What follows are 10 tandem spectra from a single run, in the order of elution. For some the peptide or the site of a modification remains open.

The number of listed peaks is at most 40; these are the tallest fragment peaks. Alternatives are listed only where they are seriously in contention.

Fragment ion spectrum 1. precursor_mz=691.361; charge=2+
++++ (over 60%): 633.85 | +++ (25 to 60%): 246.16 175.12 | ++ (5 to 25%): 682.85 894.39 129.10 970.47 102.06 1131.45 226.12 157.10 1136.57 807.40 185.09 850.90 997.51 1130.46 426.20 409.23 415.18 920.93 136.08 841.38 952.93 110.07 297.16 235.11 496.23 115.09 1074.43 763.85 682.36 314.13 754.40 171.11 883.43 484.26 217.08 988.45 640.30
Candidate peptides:
* DLRGHVELSEAR | very likely
Mods: none | Molecular formula: C57H96N20O20 | Protein: Zinc finger CCCH-type antiviral protein 1-like (ZC3HAV1L, Q96H79) | Neutral mass: 1380.707 Da | Residues whose order the peaks leave open: L2-R3, G4-E10
Peaks accounted for: y1 = 175.12, y2 = 246.16, y9 = 997.51, y11++ = 633.85, b10 = 1136.57, precursor-H2O++ = 682.36, precursor-NH3++ = 682.85, internal SE = 217.08, immonium E = 102.06, immonium H = 110.07

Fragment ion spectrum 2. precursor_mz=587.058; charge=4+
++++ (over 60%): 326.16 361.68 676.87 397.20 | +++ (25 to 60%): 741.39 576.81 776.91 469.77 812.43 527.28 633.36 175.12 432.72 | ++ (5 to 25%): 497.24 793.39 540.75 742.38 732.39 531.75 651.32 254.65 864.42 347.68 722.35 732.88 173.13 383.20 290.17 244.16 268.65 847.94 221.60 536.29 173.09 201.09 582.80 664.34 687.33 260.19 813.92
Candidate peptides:
* LREHDAAAESLVDQSAALHRR | near certain
Mods: none | Molecular formula: C97H161N35O33 | Protein: Suppressor of IKBKE 1 (SIKE1, Q9BRV8) | Neutral mass: 2344.203 Da | Residues whose order the peaks leave open: L1-H4, Q14-R20
Peaks accounted for: y1 = 175.12, y8++ = 469.77, y9++ = 527.28, y10++ = 576.81, y11++ = 633.36, y12++ = 676.87, y13++ = 741.39, y14++ = 776.91, y15++ = 812.43, b4++ = 268.65, b5 = 651.32, b5++ = 326.16, b6 = 722.35, b6++ = 361.68, b7 = 793.39, b7++ = 397.20, b8++ = 432.72, b9++ = 497.24, b10++ = 540.75, y13-H2O++ = 732.39, y13-NH3++ = 732.88, b10-H2O++ = 531.75, precursor-NH3++++ = 582.80, internal AE-CO = 173.09, internal AE = 201.09

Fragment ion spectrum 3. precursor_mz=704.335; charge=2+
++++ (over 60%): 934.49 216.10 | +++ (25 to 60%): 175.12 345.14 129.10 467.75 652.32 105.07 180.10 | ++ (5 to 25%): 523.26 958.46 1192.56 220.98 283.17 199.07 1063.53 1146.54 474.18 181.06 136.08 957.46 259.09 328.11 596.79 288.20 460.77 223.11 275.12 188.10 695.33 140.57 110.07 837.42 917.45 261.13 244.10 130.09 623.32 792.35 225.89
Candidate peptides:
* SQEEPGKGSFWR | very likely
Mods: none | Molecular formula: C62H90N18O20 | Neutral mass: 1406.655 Da | Residues whose order the peaks leave open: S1-Q2, P5-K7, G8-W11
Peaks accounted for: y1 = 175.12, y5 = 652.32, y8 = 934.49, y8++ = 467.75, y9 = 1063.53, y10 = 1192.56, y10++ = 596.79, b2 = 216.10, b3 = 345.14, b4 = 474.18, y9-H2O++ = 523.26, b2-NH3 = 199.07, b3-NH3 = 328.11, a2 = 188.10, precursor-H2O++ = 695.33, internal EE = 259.09, internal PGK = 283.17

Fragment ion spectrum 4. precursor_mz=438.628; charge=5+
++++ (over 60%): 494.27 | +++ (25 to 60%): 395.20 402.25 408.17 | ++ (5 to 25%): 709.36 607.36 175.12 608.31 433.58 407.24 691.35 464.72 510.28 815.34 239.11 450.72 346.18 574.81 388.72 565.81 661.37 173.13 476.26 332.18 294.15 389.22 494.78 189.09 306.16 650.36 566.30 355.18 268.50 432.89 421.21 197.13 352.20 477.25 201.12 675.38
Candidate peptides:
* YRHDENILESEPIVYRR | very likely
Mods: none | Molecular formula: C96H149N29O30 | Protein: Enhancer of mRNA-decapping protein 3 (EDC3, Q96F86) | Neutral mass: 2188.104 Da | Residues whose order the peaks leave open: Y1-N6, S10-E11, P12-R16
Peaks accounted for: y1 = 175.12, y6++ = 402.25, y6+++ = 268.50, y8++ = 510.28, y9++ = 574.81, b6 = 815.34, b6++ = 408.17, b7++ = 464.72, y9-H2O++ = 565.81

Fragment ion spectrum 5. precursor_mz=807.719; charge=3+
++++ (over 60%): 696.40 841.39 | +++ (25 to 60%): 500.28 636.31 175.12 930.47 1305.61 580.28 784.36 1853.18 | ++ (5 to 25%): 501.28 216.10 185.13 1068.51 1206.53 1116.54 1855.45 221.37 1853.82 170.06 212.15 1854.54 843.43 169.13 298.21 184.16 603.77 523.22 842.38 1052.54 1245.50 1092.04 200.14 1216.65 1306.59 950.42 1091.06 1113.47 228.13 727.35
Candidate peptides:
* AAQHDLPASEGEVWSM[Oxidation]PVPVER | very likely
Mods: oxidation on M16 | Molecular formula: C105H161N29O35S | Protein: Katanin p60 ATPase-containing subunit A1 (KATNA1, O75449) | Neutral mass: 2420.135 Da | Residues whose order the peaks leave open: A1-D5, P7-E12, P17-V18, P19-E21
Peaks accounted for: y1 = 175.12, y4 = 500.28, y6 = 696.40, y7 = 843.43, y8 = 930.47, y9 = 1116.54, b5 = 523.22, b6 = 636.31, b12 = 1206.53, b12++ = 603.77, b13 = 1305.61

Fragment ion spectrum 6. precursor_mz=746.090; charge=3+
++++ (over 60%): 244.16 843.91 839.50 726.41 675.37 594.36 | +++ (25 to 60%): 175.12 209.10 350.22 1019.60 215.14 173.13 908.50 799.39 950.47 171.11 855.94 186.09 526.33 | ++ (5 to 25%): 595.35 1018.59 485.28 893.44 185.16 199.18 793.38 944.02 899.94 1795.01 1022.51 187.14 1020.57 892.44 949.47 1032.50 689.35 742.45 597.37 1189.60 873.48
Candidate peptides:
* LVHAALAEELGGPVHALAIQAR | toss-up
Neutral mass: 2235.248 Da
Peaks accounted for: y1 = 175.12, y7 = 742.45, y12++ = 595.35, y18++ = 908.50, y19++ = 944.02, y20+++ = 675.37, b3 = 350.22, a2 = 185.16

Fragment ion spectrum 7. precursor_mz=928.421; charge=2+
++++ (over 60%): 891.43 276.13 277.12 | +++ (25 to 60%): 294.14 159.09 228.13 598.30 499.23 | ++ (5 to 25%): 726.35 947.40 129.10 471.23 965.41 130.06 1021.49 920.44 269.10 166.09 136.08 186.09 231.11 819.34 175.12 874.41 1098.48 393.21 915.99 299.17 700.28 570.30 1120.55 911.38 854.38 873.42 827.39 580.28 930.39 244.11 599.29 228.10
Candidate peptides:
* STGSTSSQTQPGTGWVQF | very likely
Mods: none | Molecular formula: C79H118N22O30 | Protein: Adaptin ear-binding coat-associated protein 2 (NECAP2, Q9NVZ3) | Neutral mass: 1854.827 Da | Residues whose order the peaks leave open: S1-Q10, P11-W15
Peaks accounted for: y1 = 166.09, y2 = 294.14, y3 = 393.21, y8 = 891.43, b10 = 965.41, y2-H2O = 276.13, y2-NH3 = 277.12, y8-H2O = 873.42, y8-NH3 = 874.41, b3-H2O = 228.10, b9-H2O = 819.34, b10-H2O = 947.40, internal VQ = 228.13, internal GW = 244.11, internal GWVQ = 471.23, internal PGTGW = 499.23, internal PGTGWV = 598.30, immonium W = 159.09

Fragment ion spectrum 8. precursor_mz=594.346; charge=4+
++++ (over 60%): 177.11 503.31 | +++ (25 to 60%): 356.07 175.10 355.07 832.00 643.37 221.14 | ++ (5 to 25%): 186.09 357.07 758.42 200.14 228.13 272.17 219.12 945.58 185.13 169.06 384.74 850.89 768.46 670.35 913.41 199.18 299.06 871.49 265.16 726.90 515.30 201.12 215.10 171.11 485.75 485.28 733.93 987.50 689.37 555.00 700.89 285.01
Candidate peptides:
* GQWINLPVLQLTKDPLKTPGR | very likely
Mods: none | Molecular formula: C109H180N30O29 | Protein: Aladin (AAAS, Q9NRG9) | Neutral mass: 2373.355 Da | Residues whose order the peaks leave open: G1-Q2, W3-L6, P7-V8, L9-D14, P15-R21
Peaks accounted for: y7 = 768.46, y7++ = 384.74, y13++ = 733.93, y15++ = 832.00, y15+++ = 555.00, b2 = 186.09, b2-NH3 = 169.06

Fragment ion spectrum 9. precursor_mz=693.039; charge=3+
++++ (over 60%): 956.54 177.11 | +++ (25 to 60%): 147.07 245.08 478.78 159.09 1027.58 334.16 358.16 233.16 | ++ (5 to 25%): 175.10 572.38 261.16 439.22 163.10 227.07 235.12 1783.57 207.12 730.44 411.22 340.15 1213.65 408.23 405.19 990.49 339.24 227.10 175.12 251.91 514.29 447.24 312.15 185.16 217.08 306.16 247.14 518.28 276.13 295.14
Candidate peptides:
* EDLVFIFWAPESAPLKSK | very likely
Mods: none | Molecular formula: C100H149N21O27 | Neutral mass: 2076.095 Da | Residues whose order the peaks leave open: E1-D2, V4-F7, P10-E11, S12-A13, P14-K18
Peaks accounted for: y5 = 572.38, y7 = 730.44, y9 = 956.54, y9++ = 478.78, y10 = 1027.58, y10++ = 514.29, y11 = 1213.65, b2 = 245.08, b3 = 358.16, b2-H2O = 227.07, b3-H2O = 340.15, b4-H2O = 439.22, a2 = 217.08, internal PE = 227.10, internal FI-CO = 233.16, internal VF = 247.14, internal FI = 261.16, internal FW-CO = 306.16, internal FW = 334.16, internal PLK = 339.24, internal FWA = 405.19, internal FIF = 408.23, internal IFW = 447.24, internal IFWA = 518.28, immonium W = 159.09

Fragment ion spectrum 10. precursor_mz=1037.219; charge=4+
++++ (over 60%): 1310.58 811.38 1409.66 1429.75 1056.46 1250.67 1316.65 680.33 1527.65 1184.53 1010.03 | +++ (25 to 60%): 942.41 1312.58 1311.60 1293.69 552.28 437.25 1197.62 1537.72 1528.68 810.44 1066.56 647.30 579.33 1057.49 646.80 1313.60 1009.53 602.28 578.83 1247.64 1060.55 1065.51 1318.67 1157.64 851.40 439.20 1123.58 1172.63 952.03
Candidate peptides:
* SVFSERTEESSAVQYFQFYGYLSQQQNMMQDYVR | very likely
Mods: none | Molecular formula: C183H265N47O60S2 | Protein: Histone-arginine methyltransferase CARM1 (CARM1, Q86X55) | Neutral mass: 4144.847 Da | Residues whose order the peaks leave open: S1-A12, Y15-L22, S23-Q24, Y32-R34
Peaks accounted for: y3 = 437.25, y4 = 552.28, y5 = 680.33, y6 = 811.38, y7 = 942.41, y8 = 1056.46, y9 = 1184.53, y10 = 1312.58, y12 = 1527.65, b12 = 1310.58, b13 = 1409.66, b14 = 1537.72, b12-H2O++ = 646.80, b12-H2O++ isotope = 647.30

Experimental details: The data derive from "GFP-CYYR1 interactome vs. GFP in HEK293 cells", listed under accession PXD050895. The sample under study is from Homo sapiens. Sample details: strain: HEK293; material: cell lysate; extract: GFP-Trap affinity pull-down. Cleavage enzyme: trypsin. Recorded with HCD fragmentation (instrument: Q Exactive HF-X).